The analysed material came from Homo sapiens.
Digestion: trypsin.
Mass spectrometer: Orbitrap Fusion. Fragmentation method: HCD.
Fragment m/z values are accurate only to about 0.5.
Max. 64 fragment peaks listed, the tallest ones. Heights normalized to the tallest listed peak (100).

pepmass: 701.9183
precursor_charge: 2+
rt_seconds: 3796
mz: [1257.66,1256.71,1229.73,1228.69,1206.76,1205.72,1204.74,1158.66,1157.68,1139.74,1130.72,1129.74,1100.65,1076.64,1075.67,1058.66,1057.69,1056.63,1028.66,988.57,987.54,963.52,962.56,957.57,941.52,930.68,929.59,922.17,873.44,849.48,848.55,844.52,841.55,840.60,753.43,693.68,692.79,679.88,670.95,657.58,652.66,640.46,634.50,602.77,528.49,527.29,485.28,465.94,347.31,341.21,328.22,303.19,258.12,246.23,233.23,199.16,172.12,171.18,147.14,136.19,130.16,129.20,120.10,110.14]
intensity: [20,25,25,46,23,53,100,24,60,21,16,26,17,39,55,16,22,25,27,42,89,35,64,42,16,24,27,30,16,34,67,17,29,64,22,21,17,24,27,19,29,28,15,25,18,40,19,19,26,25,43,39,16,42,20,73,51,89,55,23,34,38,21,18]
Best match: no confident match
Measured neutral mass: 1401.822 Da